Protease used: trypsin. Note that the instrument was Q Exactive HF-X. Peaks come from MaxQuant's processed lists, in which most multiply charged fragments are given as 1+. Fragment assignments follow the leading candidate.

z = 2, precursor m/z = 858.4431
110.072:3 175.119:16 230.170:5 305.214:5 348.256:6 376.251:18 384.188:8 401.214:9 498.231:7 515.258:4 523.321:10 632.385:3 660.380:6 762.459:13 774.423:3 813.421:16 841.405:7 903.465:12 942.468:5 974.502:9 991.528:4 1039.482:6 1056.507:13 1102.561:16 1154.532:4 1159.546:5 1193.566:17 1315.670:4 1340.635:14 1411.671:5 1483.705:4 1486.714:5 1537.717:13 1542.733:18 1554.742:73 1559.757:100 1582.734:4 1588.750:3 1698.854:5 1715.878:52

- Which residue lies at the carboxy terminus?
  R (arginine).

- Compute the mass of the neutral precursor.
  Evaluating 2 × (m/z − 1.00728) gives 1714.872 Da.

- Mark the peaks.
  175.12 y1 +R, 401.21 y3 +PE, 515.26 y4 +N, 813.42 y7 +AQV, 942.47 y8 +E, 1056.51 y9 +N, 1193.57 y10 +H, 1340.64 y11 +F, 376.25 b1 +[+304.2071]-A, 523.32 b2 +F, 660.38 b3 +H, 774.42 b4 +N, 903.47 b5 +E, 974.50 b6 +A, 1102.56 b7 +Q, 1315.67 b9 +VN, 384.19 y3-NH3, 498.23 y4-NH3, 1039.48 y9-NH3, 348.26 a1, 632.39 a3, 1715.88 parent, 110.07 H immonium, 305.21 intact tag

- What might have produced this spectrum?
  [+304.2071]-AFHNEAQVNPER (almost certain, 99%)

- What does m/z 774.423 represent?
  Peak at m/z 774.423, assigned b4: the first 4 residues (AFHN), charge 1+.

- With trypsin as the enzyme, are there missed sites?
  No missed cleavages.